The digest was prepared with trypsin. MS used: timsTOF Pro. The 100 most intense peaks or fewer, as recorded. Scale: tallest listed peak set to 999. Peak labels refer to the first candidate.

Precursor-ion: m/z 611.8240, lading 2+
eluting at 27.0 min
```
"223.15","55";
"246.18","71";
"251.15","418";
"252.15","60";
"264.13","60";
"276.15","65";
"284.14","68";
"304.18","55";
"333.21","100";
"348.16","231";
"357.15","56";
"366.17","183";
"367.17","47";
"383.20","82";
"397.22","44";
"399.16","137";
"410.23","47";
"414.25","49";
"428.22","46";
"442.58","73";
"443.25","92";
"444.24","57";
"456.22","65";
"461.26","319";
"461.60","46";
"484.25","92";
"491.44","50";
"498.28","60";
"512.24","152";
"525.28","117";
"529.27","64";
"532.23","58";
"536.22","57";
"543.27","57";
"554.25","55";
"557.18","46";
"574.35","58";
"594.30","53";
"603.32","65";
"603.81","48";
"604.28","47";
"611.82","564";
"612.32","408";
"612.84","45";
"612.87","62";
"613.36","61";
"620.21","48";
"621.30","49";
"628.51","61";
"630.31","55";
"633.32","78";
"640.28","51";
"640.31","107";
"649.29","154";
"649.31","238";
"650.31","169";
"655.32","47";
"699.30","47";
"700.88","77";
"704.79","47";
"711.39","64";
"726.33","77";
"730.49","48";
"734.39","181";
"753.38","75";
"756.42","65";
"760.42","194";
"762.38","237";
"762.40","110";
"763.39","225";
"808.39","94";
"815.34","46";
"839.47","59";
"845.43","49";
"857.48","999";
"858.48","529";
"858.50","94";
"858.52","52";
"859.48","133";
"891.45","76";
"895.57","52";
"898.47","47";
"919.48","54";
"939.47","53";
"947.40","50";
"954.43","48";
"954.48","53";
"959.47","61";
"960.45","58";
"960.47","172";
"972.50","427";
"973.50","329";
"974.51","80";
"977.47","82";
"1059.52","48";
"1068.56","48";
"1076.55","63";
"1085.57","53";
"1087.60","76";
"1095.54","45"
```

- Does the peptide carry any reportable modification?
  No, nothing to report.

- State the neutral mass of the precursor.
  Using (m/z − 1.00728) × 2, the mass is 1221.633 Da.

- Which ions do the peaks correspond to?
  223.15 is a2+ | 246.18 is y2+ | 251.15 is b2+ | 252.15 is b2+ M+1 | 333.21 is y3+ | 348.16 is b3-H2O+ | 366.17 is b3+ | 367.17 is b3+ M+1 | 399.16 is internal DPW | 428.22 is internal WLQ | 443.25 is y4-H2O+ | 444.24 is y4-NH3+ | 461.26 is y4+ | 512.24 is internal LDPW | 525.28 is internal PWLQ | 574.35 is y5+ | 603.32 is prec-NH3++ | 611.82 is prec++ | 612.32 is prec++ M+1 | 649.31 is b5+ | 650.31 is b5+ M+1 | 734.39 is a6+ | 760.42 is y6+ | 762.40 is b6+ | 839.47 is y7-H2O+ | 857.48 is y7+ | 858.48 is y7+ M+1 | 859.48 is y7+ M+2 | 954.48 is y8-H2O+ | 959.47 is b8-H2O+ | 960.45 is b8-NH3+ | 972.50 is y8+ | 973.50 is y8+ M+1 | 974.51 is y8+ M+2 | 977.47 is b8+ | 1059.52 is b9-NH3+ | 1068.56 is y9-NH3+ | 1076.55 is b9+ | 1085.57 is y9+

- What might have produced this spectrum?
  HLDPWLQSVK, probability 0.99

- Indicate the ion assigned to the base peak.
  m/z 857.48, ion y7+, the last 7 residues (PWLQSVK), charge 1+.